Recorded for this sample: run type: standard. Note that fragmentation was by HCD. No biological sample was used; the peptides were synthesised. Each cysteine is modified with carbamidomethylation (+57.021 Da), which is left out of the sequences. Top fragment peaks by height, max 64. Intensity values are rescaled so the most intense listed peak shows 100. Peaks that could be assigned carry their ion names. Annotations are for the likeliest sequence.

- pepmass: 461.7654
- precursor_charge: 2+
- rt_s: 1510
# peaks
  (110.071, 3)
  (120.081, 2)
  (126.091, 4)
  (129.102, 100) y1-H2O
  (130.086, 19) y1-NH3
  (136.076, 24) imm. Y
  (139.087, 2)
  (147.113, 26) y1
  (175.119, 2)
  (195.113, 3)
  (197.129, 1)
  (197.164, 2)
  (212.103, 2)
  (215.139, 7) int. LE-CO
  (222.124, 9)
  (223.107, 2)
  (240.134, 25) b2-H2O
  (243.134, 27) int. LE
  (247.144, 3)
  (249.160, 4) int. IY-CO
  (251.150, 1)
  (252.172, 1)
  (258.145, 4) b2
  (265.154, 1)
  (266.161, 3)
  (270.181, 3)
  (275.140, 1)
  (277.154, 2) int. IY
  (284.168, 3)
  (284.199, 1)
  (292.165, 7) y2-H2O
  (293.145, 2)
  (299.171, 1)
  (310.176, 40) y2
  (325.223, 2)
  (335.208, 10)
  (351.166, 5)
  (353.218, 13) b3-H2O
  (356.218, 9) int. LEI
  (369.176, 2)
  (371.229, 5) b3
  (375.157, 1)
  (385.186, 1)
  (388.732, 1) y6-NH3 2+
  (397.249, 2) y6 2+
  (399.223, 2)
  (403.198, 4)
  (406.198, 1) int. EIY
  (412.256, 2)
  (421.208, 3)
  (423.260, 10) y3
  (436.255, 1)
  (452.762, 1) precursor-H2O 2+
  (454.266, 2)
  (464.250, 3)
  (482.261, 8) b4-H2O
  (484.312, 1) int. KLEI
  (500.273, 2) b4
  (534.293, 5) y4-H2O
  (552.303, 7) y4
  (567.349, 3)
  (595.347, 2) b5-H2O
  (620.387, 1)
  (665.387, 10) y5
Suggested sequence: EKLEIYK (prob. 99%)
Modifications: none | Elemental formula: C43H71N9O13 | Theoretical neutral mass: 921.5171 Da | Share of listed intensity explained: 79% | Cleavages seen: 6 of 6 | Observed mass: 921.516 Da